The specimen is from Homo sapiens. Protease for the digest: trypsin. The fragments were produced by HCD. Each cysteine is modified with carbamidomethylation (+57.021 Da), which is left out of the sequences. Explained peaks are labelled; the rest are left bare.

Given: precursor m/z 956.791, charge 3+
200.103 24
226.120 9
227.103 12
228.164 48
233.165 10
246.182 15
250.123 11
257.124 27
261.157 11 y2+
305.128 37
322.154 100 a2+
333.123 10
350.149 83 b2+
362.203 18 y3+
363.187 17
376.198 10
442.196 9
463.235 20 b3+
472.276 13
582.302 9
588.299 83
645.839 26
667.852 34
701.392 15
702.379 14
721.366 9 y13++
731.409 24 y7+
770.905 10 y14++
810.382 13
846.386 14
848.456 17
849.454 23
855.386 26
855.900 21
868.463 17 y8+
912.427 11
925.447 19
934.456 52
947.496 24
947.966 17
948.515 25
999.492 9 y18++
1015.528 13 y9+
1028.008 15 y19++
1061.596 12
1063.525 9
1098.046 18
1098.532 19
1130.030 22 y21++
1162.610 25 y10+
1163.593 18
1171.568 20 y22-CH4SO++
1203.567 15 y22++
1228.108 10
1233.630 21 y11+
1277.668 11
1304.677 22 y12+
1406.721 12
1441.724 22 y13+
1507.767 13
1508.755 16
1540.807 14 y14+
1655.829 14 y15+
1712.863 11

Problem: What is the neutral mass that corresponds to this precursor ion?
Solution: By the relation M = (m/z − 1.00728) × 3, M is 2867.351 Da.

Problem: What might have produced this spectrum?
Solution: WYLFGM(+15.99)GNEVDVHAAFFHGQALTNK
Confidence: 99%
Runners-up: -
Another precursor seems to contribute: AQGFTEDTIVFLPQTDK (2+, m/z 955.48): b2+ 200.103, b3+ 257.124, y3+ 363.187, y5+ 588.299, y7+ 848.456